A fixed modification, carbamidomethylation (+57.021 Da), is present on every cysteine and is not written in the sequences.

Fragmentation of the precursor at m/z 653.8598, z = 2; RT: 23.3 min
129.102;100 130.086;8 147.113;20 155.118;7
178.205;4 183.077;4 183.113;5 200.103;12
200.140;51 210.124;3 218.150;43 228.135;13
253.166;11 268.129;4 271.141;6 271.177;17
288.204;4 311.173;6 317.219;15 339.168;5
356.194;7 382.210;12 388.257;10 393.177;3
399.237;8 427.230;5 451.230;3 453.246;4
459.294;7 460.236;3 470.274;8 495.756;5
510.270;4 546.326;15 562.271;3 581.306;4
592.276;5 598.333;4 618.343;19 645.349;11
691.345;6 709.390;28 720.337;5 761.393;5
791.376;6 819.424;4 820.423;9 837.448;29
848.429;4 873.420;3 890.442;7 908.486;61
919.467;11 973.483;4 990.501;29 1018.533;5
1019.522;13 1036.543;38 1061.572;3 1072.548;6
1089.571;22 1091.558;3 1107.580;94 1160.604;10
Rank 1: AKAQAQYSAAVAK - 99%
PTMs: none
Formula: C57H95N17O18
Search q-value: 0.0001
Residues whose order the peaks leave open: none
Peak identities: 147.113 -> y1, 218.150 -> y2, 317.219 -> y3, 388.257 -> y4, 459.294 -> y5, 546.326 -> y6, 709.390 -> y7, 837.448 -> y8, 908.486 -> y9, 1036.543 -> y10, 1107.580 -> y11, 618.343 -> y12²⁺, 200.140 -> b2, 271.177 -> b3, 399.237 -> b4, 470.274 -> b5, 598.333 -> b6, 761.393 -> b7, 848.429 -> b8, 919.467 -> b9, 460.236 -> b9²⁺, 990.501 -> b10, 495.756 -> b10²⁺, 1089.571 -> b11, 1160.604 -> b12, 129.102 -> y1-H2O, 130.086 -> y1-NH3, 820.423 -> y8-NH3, 1018.533 -> y10-H2O, 1019.522 -> y10-NH3, 183.113 -> b2-NH3, 253.166 -> b3-H2O, 382.210 -> b4-NH3, 453.246 -> b5-NH3, 581.306 -> b6-NH3, 451.230 -> b9-H2O²⁺, 973.483 -> b10-NH3, 1072.548 -> b11-NH3, 1061.572 -> a11, 645.349 -> p-NH3²⁺, 200.103 -> internal AQ, 271.141 -> internal AQA, 393.177 -> internal YSAA

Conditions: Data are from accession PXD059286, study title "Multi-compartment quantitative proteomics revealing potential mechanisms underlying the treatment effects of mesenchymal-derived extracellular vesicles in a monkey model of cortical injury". Sample species: Macaca mulatta. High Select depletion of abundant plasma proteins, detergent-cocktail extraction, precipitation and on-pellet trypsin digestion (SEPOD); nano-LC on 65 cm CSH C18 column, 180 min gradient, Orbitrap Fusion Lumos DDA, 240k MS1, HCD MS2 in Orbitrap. The sample: material: depleted plasma; health: cortical injury of primary motor cortex; time: 14 days after injury (before second infusion). Digestion enzyme: trypsin. The fragmentation method was HCD, and the measurements were made on Orbitrap Fusion Lumos.